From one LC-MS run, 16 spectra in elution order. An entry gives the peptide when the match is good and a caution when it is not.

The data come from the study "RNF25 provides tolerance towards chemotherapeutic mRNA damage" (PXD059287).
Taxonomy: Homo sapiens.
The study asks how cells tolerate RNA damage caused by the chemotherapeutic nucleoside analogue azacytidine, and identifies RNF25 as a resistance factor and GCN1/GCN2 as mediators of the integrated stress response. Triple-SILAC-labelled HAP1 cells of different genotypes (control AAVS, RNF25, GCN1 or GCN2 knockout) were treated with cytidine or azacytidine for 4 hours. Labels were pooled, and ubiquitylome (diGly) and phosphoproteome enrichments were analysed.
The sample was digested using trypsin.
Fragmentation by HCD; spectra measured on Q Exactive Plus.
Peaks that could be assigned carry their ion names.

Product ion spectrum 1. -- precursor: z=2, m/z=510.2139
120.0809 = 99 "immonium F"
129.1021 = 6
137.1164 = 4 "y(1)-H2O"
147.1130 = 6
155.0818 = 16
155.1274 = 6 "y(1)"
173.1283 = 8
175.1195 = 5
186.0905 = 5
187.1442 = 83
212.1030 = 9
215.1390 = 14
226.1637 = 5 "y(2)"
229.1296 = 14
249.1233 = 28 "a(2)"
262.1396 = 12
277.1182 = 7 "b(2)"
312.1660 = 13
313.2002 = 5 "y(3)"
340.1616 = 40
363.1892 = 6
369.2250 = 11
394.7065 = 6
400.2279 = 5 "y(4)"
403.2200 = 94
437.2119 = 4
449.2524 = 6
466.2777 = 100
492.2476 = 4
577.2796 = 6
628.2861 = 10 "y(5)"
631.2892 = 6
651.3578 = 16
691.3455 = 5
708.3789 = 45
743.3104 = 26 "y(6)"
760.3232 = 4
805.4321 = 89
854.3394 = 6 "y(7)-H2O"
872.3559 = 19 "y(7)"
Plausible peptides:
  FEDC[+125.0477]SSAK[+8.0142]: 0.90
From protein: ATP-dependent RNA helicase DHX15 (DHX15, O43143) | Species: Homo sapiens

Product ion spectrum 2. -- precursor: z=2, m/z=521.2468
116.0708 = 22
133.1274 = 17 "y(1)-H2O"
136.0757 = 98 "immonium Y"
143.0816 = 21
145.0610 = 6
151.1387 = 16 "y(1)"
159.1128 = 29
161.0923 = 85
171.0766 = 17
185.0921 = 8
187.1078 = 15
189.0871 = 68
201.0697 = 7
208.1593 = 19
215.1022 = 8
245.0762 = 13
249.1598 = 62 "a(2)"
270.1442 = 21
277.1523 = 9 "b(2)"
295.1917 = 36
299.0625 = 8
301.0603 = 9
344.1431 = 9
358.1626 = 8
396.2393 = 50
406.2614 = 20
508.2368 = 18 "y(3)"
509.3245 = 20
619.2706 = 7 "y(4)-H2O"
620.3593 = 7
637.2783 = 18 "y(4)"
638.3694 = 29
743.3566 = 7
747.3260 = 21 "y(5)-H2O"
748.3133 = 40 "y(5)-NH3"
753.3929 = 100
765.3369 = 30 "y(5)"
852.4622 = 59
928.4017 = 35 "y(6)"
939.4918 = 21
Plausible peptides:
  LYQEC[+125.0477]EK[+4.0251]: 0.90

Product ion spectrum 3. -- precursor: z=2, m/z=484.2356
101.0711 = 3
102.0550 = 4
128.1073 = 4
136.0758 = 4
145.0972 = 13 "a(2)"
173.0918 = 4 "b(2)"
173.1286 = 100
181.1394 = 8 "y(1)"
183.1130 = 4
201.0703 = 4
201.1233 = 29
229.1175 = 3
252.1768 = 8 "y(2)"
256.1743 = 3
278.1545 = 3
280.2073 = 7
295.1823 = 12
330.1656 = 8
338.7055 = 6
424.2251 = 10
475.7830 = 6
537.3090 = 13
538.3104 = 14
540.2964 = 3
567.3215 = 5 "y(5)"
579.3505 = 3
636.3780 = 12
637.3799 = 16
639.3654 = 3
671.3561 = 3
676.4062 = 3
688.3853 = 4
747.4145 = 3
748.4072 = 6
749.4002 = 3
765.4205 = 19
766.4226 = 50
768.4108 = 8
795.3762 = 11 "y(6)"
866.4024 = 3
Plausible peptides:
  TAC[+125.0477]SLDAR[+6.0201]: 0.85
From protein: NELL2-interacting cell ontogeny regulator 1 (NICOL1, Q5BLP8) | Species: Homo sapiens

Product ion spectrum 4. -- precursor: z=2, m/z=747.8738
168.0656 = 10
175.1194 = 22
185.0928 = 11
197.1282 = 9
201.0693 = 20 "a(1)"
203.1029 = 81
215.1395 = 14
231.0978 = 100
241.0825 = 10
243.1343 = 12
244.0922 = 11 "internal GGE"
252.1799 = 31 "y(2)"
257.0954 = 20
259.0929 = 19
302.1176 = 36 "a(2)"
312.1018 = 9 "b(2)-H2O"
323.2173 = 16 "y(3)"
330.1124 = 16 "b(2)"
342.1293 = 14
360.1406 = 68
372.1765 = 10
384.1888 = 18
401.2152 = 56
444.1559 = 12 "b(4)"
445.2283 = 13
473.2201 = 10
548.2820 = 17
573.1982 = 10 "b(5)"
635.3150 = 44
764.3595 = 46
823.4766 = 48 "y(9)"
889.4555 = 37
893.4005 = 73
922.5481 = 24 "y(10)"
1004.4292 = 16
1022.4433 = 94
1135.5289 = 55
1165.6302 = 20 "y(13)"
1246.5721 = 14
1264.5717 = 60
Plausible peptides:
  C[+125.0477]TGGEVGATSALAPK[+8.0142]: 0.85
From protein: Large ribosomal subunit protein uL11 (RPL12, P30050) | Species: Homo sapiens

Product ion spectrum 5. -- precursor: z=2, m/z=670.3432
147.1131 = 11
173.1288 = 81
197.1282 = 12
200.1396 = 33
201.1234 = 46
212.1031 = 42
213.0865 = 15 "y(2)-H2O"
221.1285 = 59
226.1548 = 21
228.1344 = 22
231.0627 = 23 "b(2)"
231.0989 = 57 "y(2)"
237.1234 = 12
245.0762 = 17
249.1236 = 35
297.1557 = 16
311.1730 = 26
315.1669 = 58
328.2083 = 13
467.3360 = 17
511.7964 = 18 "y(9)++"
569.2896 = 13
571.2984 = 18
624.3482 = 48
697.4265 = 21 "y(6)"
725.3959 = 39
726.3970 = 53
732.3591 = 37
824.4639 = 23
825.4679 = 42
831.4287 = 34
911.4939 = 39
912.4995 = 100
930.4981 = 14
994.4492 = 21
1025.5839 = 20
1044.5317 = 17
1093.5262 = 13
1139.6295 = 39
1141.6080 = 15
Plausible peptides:
  DDSPDLPKLKPD: 0.55
  ASRVREEM[Oxidation]FAK: 0.10

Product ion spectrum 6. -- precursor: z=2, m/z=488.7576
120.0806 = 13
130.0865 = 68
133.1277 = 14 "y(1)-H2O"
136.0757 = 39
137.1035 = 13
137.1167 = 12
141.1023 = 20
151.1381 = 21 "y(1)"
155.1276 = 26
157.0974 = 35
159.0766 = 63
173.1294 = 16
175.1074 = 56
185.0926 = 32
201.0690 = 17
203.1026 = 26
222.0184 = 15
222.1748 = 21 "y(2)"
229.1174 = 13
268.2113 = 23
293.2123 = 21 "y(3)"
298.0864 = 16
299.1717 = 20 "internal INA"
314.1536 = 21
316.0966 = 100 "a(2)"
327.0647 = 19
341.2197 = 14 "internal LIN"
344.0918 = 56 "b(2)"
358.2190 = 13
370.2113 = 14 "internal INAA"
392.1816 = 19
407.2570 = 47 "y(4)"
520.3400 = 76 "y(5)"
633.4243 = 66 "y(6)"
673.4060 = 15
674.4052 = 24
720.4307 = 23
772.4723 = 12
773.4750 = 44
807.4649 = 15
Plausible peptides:
  DC[+125.0477]LINAAK[+4.0251]: 0.90
From protein: T-complex protein 1 subunit alpha (TCP1, P17987) | Species: Homo sapiens

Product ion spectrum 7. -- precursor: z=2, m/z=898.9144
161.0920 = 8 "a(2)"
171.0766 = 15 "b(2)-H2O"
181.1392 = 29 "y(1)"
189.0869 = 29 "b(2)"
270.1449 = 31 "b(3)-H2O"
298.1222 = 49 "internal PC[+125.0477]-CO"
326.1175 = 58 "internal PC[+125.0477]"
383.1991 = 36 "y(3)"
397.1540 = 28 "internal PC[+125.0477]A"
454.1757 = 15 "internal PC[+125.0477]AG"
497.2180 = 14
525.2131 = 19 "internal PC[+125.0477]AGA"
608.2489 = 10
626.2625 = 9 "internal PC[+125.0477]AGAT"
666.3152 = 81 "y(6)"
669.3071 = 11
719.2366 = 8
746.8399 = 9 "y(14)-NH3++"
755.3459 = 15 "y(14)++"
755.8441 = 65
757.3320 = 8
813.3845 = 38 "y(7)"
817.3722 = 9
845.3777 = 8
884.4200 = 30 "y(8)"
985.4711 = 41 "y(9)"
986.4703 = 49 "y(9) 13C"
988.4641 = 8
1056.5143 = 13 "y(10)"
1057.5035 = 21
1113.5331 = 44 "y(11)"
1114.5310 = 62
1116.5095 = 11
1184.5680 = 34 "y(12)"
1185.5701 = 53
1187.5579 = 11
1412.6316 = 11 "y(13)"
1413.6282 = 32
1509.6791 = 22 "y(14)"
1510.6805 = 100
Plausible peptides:
  TSVPC[+125.0477]AGATAFPADSDR[+6.0201]: 0.90
From protein: Cysteine protease ATG4B (ATG4B, Q9Y4P1) | Species: Homo sapiens

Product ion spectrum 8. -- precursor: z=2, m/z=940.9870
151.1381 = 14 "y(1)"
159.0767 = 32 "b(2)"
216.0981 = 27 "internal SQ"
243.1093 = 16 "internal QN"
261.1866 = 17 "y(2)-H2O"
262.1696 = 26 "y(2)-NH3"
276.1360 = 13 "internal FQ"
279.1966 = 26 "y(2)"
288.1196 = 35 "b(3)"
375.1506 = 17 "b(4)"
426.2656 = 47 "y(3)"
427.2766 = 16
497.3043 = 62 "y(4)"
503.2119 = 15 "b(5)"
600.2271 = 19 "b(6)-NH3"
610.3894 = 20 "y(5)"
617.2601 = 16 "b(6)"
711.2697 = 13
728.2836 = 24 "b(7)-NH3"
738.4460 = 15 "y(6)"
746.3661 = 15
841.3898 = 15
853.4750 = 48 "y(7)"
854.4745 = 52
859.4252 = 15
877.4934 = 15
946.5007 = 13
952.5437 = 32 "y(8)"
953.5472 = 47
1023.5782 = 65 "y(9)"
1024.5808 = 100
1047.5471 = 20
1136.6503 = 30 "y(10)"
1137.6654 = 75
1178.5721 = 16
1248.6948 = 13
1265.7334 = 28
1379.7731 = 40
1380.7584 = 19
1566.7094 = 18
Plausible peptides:
  TGESQNQLAVDQIAFQK[Label:2H(4)]: 0.99
Mods: a SILAC label on K17 | Chemical formula: C80H125[2H]4N23O29 | Theoretical neutral mass: 1879.9578 Da | Bond coverage: 15 of 16 | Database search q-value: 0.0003 | From protein: Fanconi anemia group D2 protein (FANCD2, Q9BXW9) | Species: Homo sapiens

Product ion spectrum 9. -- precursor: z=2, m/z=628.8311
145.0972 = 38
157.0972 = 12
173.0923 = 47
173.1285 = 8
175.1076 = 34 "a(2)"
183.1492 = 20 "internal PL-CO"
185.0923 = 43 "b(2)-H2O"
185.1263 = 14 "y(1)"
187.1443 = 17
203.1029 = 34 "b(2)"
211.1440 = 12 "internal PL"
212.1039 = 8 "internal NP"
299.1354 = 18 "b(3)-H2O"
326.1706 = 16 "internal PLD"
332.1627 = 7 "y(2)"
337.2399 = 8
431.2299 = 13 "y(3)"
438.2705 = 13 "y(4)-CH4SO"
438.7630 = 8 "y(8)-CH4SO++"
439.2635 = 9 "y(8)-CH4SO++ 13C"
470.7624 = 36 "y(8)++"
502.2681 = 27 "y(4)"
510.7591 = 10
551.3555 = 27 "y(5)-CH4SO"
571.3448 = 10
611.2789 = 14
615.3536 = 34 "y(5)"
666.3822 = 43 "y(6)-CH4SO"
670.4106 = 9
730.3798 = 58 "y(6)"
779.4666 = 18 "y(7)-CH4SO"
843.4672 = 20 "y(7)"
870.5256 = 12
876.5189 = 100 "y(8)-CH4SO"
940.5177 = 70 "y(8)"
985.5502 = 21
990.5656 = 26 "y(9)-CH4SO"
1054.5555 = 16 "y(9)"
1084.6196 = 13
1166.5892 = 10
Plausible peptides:
  TTNPLDLAVM[Oxidation]R[Label:13C(6)15N(4)]: 0.99
Mods: oxidation on M10 and a heavy SILAC label on R11 | Chemical formula: C46[13C]6H91N11[15N]4O18S | Theoretical neutral mass: 1255.6470 Da | Bond coverage: 9 of 10 | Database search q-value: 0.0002 | From protein: Bromodomain adjacent to zinc finger domain protein 2A (BAZ2A, Q9UIF9) | Species: Homo sapiens

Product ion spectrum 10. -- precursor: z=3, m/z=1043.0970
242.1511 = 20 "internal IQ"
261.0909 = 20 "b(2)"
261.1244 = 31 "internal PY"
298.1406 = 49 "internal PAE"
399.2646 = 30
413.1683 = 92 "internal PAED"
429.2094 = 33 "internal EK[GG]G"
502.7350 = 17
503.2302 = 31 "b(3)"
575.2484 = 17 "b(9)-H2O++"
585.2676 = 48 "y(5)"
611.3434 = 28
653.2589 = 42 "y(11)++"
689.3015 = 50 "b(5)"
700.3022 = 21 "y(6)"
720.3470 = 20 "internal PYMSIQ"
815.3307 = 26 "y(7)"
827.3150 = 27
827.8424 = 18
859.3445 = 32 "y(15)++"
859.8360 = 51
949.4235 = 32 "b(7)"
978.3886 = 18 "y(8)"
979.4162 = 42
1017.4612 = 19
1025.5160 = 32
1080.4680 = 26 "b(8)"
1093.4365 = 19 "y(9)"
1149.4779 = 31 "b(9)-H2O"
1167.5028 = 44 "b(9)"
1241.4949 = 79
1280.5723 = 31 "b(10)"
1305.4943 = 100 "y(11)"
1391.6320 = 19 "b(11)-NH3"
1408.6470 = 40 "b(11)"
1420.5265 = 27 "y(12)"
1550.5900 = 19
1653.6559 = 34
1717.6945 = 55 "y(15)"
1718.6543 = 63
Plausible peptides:
  MEK[GG]GEPYMSIQPAEDPDDYDDGFSM[Oxidation]K selected as M+2: 0.98
Mods: a diglycine remnant of ubiquitin on K3 and oxidation on M25 | Chemical formula: C132H193N31O51S3 | Theoretical neutral mass: 3124.2624 Da | Bond coverage: 15 of 25 | From protein: SWI/SNF-related matrix-associated actin-dependent regulator of chromatin subfamily E member 1 (SMARCE1, Q969G3) | Species: Homo sapiens

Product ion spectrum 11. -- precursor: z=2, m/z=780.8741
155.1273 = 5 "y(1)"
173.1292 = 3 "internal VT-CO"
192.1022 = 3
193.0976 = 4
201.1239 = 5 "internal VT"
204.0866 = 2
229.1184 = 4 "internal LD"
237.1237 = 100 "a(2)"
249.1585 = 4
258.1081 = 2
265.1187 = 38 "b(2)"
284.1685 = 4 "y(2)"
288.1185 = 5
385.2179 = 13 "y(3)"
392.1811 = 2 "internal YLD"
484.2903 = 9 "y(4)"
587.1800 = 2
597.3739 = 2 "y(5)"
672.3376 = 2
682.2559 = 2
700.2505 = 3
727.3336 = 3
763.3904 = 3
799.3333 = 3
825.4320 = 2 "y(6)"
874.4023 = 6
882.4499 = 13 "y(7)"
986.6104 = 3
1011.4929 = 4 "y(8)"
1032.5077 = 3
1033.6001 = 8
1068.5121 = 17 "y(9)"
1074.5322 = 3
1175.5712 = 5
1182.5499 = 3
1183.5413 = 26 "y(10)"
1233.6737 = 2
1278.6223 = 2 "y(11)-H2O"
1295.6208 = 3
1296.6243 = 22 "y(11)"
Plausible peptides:
  TYLDGEGC[+125.0477]IVTEK[+8.0142]: 0.90
From protein: DNA polymerase delta subunit 3 (POLD3, Q15054) | Species: Homo sapiens

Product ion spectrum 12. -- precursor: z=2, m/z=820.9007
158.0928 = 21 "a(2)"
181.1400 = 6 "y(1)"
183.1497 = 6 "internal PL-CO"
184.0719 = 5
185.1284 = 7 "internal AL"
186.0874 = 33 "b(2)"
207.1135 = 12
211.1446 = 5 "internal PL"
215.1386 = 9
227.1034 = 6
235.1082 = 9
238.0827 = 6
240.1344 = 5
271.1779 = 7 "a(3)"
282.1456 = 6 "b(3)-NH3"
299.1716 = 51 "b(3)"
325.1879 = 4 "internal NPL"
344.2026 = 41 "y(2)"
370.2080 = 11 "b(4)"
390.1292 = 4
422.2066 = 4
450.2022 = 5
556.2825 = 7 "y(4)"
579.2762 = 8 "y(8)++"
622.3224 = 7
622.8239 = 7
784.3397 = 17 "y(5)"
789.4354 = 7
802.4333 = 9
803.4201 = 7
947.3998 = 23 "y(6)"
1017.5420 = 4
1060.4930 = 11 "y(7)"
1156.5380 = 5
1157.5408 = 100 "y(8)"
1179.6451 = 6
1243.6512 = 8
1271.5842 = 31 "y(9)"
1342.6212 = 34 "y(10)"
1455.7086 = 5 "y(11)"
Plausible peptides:
  NALANPLYC[+125.0477]PDYR[+6.0201]: 0.90
From protein: Cytochrome b-c1 complex subunit 2, mitochondrial (UQCRC2, P22695) | Species: Homo sapiens

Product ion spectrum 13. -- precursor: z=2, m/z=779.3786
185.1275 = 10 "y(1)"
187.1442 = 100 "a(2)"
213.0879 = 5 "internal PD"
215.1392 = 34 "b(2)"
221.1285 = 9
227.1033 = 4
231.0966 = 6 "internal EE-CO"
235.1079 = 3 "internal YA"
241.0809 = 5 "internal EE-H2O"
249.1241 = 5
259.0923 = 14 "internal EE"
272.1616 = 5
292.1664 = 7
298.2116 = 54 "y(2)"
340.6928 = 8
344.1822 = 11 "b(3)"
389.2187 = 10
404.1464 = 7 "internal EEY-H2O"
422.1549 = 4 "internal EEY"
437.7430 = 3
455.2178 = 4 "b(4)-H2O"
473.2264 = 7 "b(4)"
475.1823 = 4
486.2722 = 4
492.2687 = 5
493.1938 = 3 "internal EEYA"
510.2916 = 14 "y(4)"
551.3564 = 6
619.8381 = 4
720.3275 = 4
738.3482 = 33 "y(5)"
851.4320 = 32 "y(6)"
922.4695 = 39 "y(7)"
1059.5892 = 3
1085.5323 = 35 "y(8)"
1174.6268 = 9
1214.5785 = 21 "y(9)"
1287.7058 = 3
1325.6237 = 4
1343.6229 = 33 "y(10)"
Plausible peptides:
  TIEEYAIC[+125.0477]PDLR[+10.0083]: 0.90
From protein: Phosphoglucomutase-like protein 5 (PGM5, Q15124) | Species: Homo sapiens

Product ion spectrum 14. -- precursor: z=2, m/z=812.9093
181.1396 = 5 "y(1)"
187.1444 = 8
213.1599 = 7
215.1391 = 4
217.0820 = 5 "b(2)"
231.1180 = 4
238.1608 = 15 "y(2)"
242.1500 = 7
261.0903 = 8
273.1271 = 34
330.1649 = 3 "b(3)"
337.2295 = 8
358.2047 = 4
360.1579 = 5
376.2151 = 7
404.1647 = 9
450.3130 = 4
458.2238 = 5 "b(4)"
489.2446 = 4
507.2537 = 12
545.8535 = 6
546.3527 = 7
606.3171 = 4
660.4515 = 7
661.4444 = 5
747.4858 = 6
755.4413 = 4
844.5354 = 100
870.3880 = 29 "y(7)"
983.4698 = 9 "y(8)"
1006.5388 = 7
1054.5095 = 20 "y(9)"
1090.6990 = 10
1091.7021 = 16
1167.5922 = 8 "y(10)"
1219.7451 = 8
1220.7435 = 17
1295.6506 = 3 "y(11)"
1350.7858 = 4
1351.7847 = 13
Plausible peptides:
  TDIQIALPSGC[+125.0477]YGR[+6.0201]: 0.90
From protein: Deoxyuridine 5'-triphosphate nucleotidohydrolase, mitochondrial (DUT, P33316) | Species: Homo sapiens

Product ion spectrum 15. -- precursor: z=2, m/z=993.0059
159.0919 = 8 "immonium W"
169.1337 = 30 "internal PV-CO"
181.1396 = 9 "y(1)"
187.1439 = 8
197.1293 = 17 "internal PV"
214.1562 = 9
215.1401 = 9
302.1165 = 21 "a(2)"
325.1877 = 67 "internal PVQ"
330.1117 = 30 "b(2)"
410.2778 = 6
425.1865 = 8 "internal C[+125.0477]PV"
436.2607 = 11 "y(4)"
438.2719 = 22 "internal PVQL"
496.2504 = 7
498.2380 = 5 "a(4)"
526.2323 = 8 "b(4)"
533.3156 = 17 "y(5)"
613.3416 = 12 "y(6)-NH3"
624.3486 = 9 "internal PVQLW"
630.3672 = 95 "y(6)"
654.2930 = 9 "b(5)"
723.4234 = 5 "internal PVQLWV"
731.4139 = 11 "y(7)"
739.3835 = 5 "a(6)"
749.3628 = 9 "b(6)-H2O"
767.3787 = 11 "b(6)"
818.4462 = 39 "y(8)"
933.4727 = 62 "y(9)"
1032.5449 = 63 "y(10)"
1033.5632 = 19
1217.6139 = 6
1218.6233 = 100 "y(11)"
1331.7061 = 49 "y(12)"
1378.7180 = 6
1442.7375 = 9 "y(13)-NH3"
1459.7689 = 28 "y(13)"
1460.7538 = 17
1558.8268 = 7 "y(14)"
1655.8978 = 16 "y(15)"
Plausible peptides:
  TC[+125.0477]PVQLWVDSTPPPGTR[+6.0201]: 0.90
From protein: Cellular tumor antigen p53 (TP53, P04637) | Species: Homo sapiens

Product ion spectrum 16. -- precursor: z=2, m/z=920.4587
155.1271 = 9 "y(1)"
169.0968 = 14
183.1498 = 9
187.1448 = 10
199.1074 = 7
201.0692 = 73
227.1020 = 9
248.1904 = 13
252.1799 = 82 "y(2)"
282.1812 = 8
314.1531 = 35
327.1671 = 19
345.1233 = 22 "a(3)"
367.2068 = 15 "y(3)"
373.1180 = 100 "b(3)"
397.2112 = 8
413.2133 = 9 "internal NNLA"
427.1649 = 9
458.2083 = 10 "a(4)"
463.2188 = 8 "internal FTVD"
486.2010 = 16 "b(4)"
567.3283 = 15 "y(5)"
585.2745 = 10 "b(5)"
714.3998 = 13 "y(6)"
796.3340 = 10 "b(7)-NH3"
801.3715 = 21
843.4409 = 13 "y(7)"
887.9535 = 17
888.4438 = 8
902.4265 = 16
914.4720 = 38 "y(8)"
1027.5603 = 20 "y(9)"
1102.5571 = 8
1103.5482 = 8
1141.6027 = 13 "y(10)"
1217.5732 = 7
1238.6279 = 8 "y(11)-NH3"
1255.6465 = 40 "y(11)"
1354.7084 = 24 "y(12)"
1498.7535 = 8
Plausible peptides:
  SGC[+125.0477]IVNNLAEFTVDPK[+8.0142]: 0.90
From protein: Filamin-B (FLNB, O75369) | Species: Homo sapiens